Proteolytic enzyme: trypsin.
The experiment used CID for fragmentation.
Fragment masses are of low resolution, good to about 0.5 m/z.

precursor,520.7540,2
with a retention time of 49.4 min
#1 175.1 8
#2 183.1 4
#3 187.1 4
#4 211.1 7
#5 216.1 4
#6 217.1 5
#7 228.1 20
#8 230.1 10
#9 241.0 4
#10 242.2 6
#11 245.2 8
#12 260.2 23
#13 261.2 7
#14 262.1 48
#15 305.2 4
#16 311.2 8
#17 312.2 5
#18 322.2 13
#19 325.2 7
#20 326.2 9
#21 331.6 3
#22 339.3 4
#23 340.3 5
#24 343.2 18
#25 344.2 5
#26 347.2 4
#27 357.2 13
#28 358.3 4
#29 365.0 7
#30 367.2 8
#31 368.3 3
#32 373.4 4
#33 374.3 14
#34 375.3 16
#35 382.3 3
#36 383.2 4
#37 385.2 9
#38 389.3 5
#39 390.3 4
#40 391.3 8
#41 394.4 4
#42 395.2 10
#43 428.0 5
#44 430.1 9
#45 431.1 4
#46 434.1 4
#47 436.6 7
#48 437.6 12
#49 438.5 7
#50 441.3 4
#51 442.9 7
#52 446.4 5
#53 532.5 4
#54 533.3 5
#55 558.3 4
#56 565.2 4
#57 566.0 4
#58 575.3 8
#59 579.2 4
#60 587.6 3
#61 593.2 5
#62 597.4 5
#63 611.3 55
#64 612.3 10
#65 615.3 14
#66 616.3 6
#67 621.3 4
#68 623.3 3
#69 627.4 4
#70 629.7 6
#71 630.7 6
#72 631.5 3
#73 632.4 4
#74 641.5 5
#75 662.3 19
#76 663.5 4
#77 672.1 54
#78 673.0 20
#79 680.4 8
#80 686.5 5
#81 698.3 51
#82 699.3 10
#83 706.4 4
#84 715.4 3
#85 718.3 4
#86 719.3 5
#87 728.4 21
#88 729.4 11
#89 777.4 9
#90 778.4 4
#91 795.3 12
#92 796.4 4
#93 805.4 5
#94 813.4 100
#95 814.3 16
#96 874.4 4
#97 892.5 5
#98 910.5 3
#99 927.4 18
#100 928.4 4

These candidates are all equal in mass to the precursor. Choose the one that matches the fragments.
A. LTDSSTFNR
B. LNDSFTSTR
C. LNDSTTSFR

Final answer: C, LNDSTTSFR. How many b and y ions match? 4 for A, 8 for B and 11 for C.

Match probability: 99%
Peak identities: 175.1 -> y1, 322.2 -> y2, 611.3 -> y5, 698.3 -> y6, 813.4 -> y7, 927.4 -> y8, 228.1 -> b2, 343.2 -> b3, 430.1 -> b4, 632.4 -> b6, 719.3 -> b7, 391.3 -> y3-H2O, 680.4 -> y6-H2O, 795.3 -> y7-H2O, 211.1 -> b2-NH3, 325.2 -> b3-H2O, 326.2 -> b3-NH3, 615.3 -> b6-NH3, 612.3 -> y5 13C, 616.3 -> b6-NH3 13C, 699.3 -> y6 13C, 814.3 -> y7 13C, 928.4 -> y8 13C